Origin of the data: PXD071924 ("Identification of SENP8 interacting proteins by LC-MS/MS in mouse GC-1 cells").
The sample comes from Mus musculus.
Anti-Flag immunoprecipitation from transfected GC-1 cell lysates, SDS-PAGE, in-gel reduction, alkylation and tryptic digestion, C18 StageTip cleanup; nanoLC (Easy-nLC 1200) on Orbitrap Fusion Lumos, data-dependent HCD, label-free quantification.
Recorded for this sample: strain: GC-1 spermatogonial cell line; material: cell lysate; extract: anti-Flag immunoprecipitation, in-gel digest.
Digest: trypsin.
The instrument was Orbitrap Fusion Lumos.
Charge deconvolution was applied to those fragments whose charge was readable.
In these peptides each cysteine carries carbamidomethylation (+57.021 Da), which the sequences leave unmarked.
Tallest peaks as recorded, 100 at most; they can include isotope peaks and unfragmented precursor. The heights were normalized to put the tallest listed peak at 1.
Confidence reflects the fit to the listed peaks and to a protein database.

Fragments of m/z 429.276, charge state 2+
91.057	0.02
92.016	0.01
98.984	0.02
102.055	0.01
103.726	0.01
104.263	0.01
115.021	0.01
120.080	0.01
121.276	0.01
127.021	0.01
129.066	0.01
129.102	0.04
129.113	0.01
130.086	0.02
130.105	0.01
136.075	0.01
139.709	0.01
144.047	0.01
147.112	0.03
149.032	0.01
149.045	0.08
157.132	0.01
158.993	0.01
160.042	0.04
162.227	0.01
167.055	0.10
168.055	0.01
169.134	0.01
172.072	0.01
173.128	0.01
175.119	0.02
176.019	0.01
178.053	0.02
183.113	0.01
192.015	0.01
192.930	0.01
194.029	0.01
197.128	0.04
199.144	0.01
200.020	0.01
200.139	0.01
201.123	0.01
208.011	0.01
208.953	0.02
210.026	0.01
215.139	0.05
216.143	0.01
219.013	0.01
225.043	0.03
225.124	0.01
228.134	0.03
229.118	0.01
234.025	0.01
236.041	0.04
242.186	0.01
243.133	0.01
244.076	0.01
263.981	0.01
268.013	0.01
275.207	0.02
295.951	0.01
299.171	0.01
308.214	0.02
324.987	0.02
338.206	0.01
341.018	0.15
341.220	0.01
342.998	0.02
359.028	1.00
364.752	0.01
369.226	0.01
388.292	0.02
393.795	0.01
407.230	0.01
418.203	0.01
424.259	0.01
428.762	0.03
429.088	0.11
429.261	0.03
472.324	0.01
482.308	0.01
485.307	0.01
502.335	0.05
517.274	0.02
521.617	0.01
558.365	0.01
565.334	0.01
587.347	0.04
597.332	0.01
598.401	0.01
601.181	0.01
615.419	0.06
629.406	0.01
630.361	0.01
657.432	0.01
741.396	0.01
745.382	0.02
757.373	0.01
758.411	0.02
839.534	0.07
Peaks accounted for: a1+ 102.055, y1-H2O+ 129.102, y1-NH3+ 130.086, y1-H2O+ isotope 130.105, y1+ 147.112, a2+ 215.139, a2+ isotope 216.143, b2-H2O+ 225.124, b2+ 243.133, y2+ 275.207, y5++ 308.214, b3-H2O+ 338.206, y6++ 364.752, y3+ 388.292, y4-NH3+ 485.307, y4+ 502.335, b5-H2O+ 565.334, y5+ 615.419
Candidate: ELLNLKK (prob. 90%)
Mods: none | Chemical formula: C39H72N10O11 | Calculated mass: 856.5382 Da | Bond coverage: 6 of 6 | Observed mass: 856.537 Da